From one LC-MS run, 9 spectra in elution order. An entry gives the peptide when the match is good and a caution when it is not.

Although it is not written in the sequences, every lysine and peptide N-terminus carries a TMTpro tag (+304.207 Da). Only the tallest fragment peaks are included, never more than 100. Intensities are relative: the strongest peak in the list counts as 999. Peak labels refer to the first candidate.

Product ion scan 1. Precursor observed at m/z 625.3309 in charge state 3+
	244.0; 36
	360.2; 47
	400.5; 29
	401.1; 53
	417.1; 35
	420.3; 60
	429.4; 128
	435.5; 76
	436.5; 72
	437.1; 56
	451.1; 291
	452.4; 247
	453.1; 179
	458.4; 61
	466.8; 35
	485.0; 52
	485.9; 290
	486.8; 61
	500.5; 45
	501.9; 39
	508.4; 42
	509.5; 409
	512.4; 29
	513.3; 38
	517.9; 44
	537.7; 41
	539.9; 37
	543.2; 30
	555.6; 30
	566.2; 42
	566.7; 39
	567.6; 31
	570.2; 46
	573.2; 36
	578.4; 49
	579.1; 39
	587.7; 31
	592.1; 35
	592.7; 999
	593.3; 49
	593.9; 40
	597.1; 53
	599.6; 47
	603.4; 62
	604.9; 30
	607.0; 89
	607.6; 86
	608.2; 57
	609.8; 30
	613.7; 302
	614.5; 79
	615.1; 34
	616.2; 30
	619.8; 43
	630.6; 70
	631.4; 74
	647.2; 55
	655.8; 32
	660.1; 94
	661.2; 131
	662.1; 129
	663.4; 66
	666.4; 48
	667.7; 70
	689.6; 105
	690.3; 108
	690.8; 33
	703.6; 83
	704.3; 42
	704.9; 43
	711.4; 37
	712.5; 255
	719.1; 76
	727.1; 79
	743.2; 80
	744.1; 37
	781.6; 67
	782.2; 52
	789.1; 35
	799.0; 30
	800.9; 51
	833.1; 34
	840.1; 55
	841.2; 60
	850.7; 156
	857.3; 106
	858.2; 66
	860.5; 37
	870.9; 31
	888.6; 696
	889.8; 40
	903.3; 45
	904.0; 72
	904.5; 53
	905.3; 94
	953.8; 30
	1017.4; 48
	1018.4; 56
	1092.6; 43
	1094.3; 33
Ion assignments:
y4++: 429.4
y1: 451.1
y5++: 485.9
b7++: 509.5
b10-H2O++ or b10-NH3++: 703.6
b10++: 712.5
y3: 743.2
y3 13C: 744.1
y4: 857.3
y4 13C: 858.2
b7: 1017.4
Peptide matches:
* DEAVNALNEM(diox)K, 40%
* anything else, 60%
Precursor neutral mass: 1872.971 Da

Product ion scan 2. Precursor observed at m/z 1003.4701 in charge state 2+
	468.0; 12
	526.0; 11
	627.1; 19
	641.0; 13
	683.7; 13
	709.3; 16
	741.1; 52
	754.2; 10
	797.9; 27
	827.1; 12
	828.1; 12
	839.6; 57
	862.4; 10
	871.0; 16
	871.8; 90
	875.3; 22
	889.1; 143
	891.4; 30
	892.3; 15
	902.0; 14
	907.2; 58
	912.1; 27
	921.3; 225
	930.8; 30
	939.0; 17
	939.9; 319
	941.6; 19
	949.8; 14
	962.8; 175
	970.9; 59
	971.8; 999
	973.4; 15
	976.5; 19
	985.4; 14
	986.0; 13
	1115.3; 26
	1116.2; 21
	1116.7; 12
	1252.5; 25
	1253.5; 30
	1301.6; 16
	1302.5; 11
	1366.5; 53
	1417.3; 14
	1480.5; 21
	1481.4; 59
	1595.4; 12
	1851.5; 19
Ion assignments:
y6: 641.0
b12++: 797.9
y8: 891.4
y8 13C: 892.3
b7: 1115.3
b7 13C: 1116.2
b8: 1252.5
b10: 1480.5
Peptide matches:
* YM(ox)TGQTLHIDGGM(diox)VM, 25%
* YM(ox)TGQTLHIDGGMVM(diox), 10%
* anything else, 65%
The site of the modification is ambiguous.
Precursor neutral mass: 2004.926 Da

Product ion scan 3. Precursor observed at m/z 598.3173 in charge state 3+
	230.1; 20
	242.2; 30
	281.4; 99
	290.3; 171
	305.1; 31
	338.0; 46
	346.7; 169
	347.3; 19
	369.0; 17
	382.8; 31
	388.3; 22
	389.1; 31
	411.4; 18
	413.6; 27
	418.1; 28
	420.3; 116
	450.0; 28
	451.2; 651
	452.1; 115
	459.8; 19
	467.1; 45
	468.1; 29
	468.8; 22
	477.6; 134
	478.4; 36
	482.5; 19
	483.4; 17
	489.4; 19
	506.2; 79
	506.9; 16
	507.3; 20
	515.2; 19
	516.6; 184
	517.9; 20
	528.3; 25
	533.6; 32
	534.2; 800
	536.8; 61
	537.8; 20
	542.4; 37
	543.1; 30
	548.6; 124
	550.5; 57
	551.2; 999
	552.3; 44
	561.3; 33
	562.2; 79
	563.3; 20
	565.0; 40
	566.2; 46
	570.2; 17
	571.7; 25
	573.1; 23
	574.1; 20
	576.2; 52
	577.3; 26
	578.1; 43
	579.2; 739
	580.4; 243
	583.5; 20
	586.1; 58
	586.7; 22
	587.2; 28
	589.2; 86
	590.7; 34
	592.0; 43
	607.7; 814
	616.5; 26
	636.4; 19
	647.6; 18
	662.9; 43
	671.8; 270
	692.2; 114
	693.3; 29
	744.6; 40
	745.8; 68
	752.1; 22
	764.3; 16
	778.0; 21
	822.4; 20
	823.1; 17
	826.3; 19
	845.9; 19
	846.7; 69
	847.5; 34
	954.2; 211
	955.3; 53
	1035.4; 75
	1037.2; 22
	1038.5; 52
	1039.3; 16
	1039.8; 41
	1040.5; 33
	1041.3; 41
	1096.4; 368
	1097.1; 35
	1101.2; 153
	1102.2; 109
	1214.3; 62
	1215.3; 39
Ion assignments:
y2++: 290.3
y3++: 346.7
b4++: 413.6
y4++: 420.3
y1: 451.2
y1 13C: 452.1
b5++: 477.6
b6++: 551.2
y2: 579.2
b7++: 607.7
b8++: 671.8
y3: 692.2
y3 13C: 693.3
b5: 954.2
b5 13C: 955.3
b6: 1101.2
b6 13C: 1102.2
Peptide matches:
* M(diox)ENDQFLQK, 90%
Mods: dioxidation on M1
Formula: C65[13C]14H127N15[15N]4O25S
Matched intensity: 53%
Cleavages seen: 5 of 8
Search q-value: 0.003
Precursor neutral mass: 1791.930 Da

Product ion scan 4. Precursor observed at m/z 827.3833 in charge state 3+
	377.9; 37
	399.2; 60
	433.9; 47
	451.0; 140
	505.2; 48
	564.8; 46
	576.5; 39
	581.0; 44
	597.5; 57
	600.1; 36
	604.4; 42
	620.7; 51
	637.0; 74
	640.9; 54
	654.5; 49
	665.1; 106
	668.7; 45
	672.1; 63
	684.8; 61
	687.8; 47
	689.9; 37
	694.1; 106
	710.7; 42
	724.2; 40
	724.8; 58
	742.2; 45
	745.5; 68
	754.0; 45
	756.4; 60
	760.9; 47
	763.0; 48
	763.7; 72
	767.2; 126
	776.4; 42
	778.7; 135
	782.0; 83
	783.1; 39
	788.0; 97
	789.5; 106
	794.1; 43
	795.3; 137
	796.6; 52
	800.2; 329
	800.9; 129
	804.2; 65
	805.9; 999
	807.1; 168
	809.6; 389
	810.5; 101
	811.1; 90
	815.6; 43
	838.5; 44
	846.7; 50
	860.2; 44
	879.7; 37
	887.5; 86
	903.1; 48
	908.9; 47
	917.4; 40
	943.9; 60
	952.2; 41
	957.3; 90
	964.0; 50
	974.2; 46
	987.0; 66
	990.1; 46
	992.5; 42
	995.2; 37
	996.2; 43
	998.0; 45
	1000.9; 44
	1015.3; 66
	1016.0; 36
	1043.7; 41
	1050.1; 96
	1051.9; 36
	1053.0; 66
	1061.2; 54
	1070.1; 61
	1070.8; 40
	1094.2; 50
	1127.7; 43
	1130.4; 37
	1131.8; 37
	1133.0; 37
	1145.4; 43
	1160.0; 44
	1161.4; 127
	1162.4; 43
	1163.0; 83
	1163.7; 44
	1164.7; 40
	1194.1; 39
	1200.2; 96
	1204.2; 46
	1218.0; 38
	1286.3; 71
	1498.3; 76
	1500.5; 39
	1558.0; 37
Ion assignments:
y3: 399.2
y13++: 763.0
b11++: 789.5
y6: 804.2
b4: 809.6
b4 13C: 810.5
Peptide matches:
* EFIDFNESGM(ox)SVM(diox)ELSHR, 40%
* anything else, 60%
Precursor neutral mass: 2479.128 Da

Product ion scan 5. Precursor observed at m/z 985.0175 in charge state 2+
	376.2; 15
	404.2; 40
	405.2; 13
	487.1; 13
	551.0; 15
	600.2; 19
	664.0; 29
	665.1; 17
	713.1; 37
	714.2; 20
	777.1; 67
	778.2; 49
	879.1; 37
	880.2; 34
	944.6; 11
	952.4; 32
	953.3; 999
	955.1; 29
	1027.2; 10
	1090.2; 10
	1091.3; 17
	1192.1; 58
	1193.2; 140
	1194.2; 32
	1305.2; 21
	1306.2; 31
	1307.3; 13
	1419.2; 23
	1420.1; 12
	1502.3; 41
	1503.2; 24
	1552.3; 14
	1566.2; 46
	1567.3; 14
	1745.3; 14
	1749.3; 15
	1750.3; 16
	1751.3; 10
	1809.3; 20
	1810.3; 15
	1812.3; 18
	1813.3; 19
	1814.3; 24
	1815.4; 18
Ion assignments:
b1: 404.2
b1 13C: 405.2
b3: 664.0
b4: 777.1
y7: 879.1
y10: 1192.1
y11: 1305.2
Peptide matches:
* VM(ox)IIPTDEEVM(diox)IAR, 35%
* anything else, 65%
Precursor neutral mass: 1968.020 Da

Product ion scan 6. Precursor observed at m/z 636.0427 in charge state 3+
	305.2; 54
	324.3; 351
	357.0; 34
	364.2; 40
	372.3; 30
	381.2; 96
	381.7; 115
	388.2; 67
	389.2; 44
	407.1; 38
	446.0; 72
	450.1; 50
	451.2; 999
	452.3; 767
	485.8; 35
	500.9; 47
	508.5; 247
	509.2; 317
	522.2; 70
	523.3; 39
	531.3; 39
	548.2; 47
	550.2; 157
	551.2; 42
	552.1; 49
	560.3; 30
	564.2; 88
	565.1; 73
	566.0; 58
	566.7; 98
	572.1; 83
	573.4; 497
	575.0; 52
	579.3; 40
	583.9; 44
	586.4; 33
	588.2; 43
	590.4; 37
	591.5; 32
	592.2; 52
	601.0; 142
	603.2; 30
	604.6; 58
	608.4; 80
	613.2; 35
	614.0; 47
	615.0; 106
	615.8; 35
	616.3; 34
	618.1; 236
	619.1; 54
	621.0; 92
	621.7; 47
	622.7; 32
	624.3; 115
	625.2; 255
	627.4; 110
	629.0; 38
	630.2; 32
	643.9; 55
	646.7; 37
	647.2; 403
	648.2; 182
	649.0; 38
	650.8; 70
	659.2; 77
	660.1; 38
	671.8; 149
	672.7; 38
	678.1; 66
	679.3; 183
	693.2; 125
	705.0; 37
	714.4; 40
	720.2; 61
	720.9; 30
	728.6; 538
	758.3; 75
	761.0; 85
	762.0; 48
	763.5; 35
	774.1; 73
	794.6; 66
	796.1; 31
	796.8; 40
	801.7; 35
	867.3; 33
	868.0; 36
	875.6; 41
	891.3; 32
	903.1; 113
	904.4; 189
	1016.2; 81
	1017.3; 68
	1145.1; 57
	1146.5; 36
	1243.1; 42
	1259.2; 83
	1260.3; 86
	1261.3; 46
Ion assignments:
y3++: 324.3
y4++: 381.2
y1: 451.2
b7++: 509.2
y2: 550.2
y2 13C: 551.2
a3: 560.3
b8-H2O++: 564.2
y7++: 566.7
b8++: 573.4
b3: 588.2
y8++: 624.3
y3: 647.2
y3 13C: 648.2
b4: 659.2
b4 13C: 660.1
b10++: 679.3
b11++: 728.6
b7: 1016.2
Peptide matches:
* GILADEIENPVK, 99%
Mods: only the fixed ones
Formula: C73[13C]14H146N16[15N]4O26
Matched intensity: 42%
Cleavages seen: 8 of 11
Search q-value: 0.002
Precursor neutral mass: 1905.106 Da
Peptide ends: one end was not made by the enzyme

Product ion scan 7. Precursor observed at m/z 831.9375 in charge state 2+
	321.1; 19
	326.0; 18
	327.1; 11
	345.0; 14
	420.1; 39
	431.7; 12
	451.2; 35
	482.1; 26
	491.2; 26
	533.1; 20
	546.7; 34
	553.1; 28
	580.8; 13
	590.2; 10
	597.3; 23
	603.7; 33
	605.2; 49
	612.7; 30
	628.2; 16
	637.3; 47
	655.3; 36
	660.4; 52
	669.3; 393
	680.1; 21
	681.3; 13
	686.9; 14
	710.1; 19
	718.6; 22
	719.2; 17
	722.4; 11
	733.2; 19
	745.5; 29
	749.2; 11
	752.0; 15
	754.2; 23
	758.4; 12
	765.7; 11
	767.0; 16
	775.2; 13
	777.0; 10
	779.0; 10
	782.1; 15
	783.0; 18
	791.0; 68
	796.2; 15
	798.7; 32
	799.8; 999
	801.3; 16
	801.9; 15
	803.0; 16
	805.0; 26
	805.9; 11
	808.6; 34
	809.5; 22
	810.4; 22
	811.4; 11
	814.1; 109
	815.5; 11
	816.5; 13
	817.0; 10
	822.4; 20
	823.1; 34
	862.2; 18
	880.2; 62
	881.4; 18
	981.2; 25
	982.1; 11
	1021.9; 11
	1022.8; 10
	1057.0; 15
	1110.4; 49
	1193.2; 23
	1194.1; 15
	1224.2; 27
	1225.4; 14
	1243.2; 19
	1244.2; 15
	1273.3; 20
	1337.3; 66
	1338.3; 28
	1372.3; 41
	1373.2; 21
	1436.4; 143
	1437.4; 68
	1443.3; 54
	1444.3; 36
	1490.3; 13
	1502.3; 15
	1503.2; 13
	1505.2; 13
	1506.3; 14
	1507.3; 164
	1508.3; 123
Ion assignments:
b1: 420.1
y5: 553.1
b3: 680.1
b5: 880.2
b6: 981.2
b6 13C: 982.1
b7: 1110.4
b8: 1224.2
b9: 1337.3
b9 13C: 1338.3
b10: 1436.4
b10 13C: 1437.4
Peptide matches:
* DIM(ox)SLTENLVAH, 80%
* anything else, 20%
Precursor neutral mass: 1661.860 Da

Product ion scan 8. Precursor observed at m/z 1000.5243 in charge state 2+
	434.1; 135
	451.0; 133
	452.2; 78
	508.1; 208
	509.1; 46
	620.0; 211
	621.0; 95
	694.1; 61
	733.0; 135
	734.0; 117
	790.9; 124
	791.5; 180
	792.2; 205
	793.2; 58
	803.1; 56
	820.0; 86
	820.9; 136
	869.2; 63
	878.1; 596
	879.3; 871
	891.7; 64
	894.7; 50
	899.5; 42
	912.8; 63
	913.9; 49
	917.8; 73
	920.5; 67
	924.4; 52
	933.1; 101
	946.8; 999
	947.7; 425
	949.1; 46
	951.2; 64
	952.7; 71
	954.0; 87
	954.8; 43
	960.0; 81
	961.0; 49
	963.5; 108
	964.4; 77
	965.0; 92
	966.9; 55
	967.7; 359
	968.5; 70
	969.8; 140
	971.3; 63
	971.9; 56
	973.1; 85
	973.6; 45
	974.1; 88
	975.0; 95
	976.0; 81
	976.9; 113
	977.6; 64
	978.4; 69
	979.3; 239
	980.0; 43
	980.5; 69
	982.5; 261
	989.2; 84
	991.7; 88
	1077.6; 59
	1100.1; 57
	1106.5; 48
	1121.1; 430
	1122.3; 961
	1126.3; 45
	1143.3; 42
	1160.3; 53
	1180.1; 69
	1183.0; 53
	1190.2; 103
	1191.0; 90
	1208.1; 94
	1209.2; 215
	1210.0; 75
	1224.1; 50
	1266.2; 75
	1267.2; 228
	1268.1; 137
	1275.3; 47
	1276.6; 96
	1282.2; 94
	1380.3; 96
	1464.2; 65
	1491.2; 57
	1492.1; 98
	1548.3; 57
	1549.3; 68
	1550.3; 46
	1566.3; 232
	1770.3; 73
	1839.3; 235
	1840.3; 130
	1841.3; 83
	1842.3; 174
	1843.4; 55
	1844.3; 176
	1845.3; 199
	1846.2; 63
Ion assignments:
b1: 434.1
y1: 451.0
y2: 508.1
y2 13C: 509.1
b3: 620.0
b3 13C: 621.0
y3: 694.1
b4: 733.0
y4: 791.5
a5: 792.2
b5: 820.0
y5: 878.1
a6: 978.4
b7: 1121.1
b8-H2O: 1190.2
b8-H2O 13C: 1191.0
b8: 1208.1
Peptide matches:
* EGEISWDSPWGK as its M+1 isotope, 99%
Mods: only the fixed ones
Formula: C79[13C]14H137N17[15N]4O27
Matched intensity: 21%
Cleavages seen: 9 of 11
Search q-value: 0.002
Precursor neutral mass: 1999.034 Da (M+1 peak)

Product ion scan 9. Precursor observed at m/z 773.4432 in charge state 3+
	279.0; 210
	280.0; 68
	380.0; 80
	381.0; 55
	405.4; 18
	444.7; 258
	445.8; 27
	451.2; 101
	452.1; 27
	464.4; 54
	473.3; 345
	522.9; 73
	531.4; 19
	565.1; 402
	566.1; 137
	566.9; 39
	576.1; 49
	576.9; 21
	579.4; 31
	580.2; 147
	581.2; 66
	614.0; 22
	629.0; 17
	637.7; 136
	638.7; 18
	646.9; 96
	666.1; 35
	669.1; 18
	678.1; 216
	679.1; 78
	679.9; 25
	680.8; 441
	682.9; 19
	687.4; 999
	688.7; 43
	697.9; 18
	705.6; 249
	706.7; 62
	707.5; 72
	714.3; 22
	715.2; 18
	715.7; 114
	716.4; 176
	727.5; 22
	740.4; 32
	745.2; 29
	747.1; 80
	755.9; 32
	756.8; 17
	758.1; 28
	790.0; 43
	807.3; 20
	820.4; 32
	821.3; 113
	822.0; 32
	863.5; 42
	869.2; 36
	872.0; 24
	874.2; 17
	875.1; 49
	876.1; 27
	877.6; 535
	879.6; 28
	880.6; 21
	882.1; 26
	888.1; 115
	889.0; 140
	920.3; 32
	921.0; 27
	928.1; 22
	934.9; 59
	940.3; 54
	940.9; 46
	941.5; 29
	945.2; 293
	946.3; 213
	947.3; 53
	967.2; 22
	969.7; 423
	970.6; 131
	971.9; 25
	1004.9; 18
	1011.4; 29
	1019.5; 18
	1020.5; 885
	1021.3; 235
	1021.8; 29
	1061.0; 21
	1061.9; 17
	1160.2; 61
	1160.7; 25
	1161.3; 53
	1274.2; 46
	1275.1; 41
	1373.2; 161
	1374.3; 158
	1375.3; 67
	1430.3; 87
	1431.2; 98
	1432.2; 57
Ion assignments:
y5++: 444.7
y1: 451.2
y1 13C: 452.1
y6++: 473.3
y2: 565.1
y2 13C: 566.1
b3: 576.1
b3 13C: 576.9
b10++: 637.7
y3: 678.1
y3 13C: 679.1
b11++: 687.4
b12++: 715.7
b14++: 821.3
b6: 875.1
b6 13C: 876.1
b15++: 877.6
y5: 888.1
y6: 945.2
y6 13C: 946.3
b9: 1160.2
b12: 1430.3
Peptide matches:
* VGN(deam)GLEEGVNVGPIINK, 90%
Mods: deamidation on N3
Formula: C90[13C]14H174N22[15N]4O32
Matched intensity: 43%
Cleavages seen: 9 of 16
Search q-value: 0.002
Precursor neutral mass: 2317.308 Da

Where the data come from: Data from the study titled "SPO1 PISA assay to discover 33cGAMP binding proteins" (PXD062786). The sample under study is from Bacillus phage SPO1. The study asks which proteins in Bacillus phage SPO1-infected cell lysate bind the bacterial immune signal 3′3′-cGAMP, as part of discovering the anti-CBASS protein Acb4. Lysates were incubated with buffer, 3′3′-cGAMP or 3′3′-cGG, heated across a temperature gradient, and the soluble proteins were compared by TMT-multiplexed proteome integral solubility alteration (PISA) proteomics. Infected lysate plus ligand (200 µM) heated 48–58 °C; soluble fraction reduced, alkylated, precipitated, trypsin/LysC digested, TMTpro 16-plex labelled, pooled, high-pH fractionated (6); Orbitrap Eclipse with FAIMS, 180-min nanoLC, SPS-MS3 quantification. The sample: material: phage-infected cell lysate; extract: soluble protein after heat treatment (PISA); multiplexed conditions: buffer control, 3′3′-cGAMP 200 µM, 3′3′-cGG 200 µM; heat gradient 48–58 °C. The protease used was trypsin. Spectra were acquired by CID fragmentation; the instrument was Orbitrap Eclipse. Fragments were measured at unit resolution, so match them within 0.5 m/z.